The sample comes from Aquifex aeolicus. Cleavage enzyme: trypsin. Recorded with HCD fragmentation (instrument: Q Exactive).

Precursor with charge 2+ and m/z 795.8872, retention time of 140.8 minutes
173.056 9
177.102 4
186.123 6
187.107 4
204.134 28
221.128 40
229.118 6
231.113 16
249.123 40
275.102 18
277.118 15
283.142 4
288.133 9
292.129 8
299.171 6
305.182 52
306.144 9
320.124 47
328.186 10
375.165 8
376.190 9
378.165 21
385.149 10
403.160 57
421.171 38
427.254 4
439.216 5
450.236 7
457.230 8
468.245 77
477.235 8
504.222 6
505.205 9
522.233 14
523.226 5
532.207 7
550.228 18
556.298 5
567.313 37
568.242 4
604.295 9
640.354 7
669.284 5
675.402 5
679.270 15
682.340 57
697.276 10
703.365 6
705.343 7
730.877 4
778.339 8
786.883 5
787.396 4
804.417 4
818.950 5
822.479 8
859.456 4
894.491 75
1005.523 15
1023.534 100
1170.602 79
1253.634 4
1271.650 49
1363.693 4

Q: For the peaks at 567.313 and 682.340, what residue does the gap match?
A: Gap 115.027: aspartate (D), residue mass 115.027.

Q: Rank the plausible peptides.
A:
1) DGFTFEVLDVYTGK - 99%

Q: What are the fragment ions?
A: 173.056 = b2, 186.123 = y2-H2O, 187.107 = y2-NH3, 204.134 = y2, 221.128 = FT-CO internal, 229.118 = EV internal, 231.113 = FT-H2O internal, 249.123 = FT internal, 277.118 = FE internal, 288.133 = GFT-H2O internal, 292.129 = a3, 305.182 = y3, 306.144 = GFT internal, 320.124 = b3, 328.186 = VLD internal, 378.165 = TFE internal, 403.160 = b4-H2O, 421.171 = b4, 427.254 = VLDV internal, 450.236 = y4-H2O, 457.230 = EVLD internal, 468.245 = y4, 477.235 = TFEV internal, 550.228 = b5-H2O, 567.313 = y5, 568.242 = b5, 669.284 = a6, 679.270 = b6-H2O, 682.340 = y6, 697.276 = b6, 778.339 = b7-H2O, 786.883 = prec-H2O++, 894.491 = y8, 1005.523 = y9-H2O, 1023.534 = y9, 1170.602 = y10, 1253.634 = y11-H2O, 1271.650 = y11

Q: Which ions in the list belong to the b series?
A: b2, b3, b4, b5 and b6.

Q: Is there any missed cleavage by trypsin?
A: No.